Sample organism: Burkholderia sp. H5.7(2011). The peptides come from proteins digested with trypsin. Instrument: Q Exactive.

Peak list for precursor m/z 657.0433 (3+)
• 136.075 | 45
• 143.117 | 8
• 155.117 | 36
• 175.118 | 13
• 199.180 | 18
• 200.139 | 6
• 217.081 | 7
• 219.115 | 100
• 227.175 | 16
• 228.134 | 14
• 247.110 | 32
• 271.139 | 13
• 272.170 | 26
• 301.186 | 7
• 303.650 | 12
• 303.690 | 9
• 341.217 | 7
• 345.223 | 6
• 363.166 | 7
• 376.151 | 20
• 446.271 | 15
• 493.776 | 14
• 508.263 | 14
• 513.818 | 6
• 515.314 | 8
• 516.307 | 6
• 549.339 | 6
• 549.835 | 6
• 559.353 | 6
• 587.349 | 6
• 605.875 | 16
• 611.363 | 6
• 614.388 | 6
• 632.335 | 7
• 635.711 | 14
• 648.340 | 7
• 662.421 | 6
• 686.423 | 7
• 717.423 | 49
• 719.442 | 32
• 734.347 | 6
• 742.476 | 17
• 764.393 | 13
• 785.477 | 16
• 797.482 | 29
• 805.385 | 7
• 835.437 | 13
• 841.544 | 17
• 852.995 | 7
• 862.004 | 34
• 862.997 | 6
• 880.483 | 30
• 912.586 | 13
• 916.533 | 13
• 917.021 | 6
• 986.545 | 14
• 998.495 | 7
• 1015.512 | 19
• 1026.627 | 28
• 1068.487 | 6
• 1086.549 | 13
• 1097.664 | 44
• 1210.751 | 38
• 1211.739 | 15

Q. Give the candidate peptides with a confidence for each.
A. M(ox)VEGVNILANAVKVTLGPK (0.99)

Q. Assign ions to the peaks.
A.
| m/z | ion |
|---|---|
| 199.18 | int(IL-CO) |
| 200.14 | int(NI-CO) |
| 219.12 | a2 |
| 227.18 | int(IL) |
| 228.13 | int(NI) |
| 247.11 | b2 |
| 271.14 | int(GVN) |
| 301.19 | y3 |
| 341.22 | int(NIL) |
| 376.15 | b3 |
| 513.82 | y10²⁺ |
| 515.31 | y5 |
| 549.34 | y11²⁺ |
| 605.88 | y12²⁺ |
| 614.39 | y6 |
| 635.71 | parent-CH4SO³⁺ |
| 662.42 | y13²⁺ |
| 719.44 | y14²⁺ |
| 742.48 | y7 |
| 797.48 | y16²⁺ |
| 841.54 | y8 |
| 853.00 | y17-H2O²⁺ |
| 862.00 | y17²⁺ |
| 912.59 | y9 |
| 1026.63 | y10 |
| 1097.66 | y11 |
| 1210.75 | y12 |

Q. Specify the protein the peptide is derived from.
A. Chaperonin GroEL (groEL, Q9ZFE0, Burkholderia cepacia), residues 16 to 34 (shared; other genes: 3).

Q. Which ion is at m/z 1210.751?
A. m/z 1210.751 is due to y12, that is, the last 12 residues (LANAVKVTLGPK), charge 1+.

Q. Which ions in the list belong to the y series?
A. y3, y5, y6, y7, y8, y9, y10, y11, y12, y13, y14, y16 and y17.

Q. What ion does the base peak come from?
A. The ion a2 accounts for m/z 219.115: the first 2 residues (MV), charge 1+, minus CO.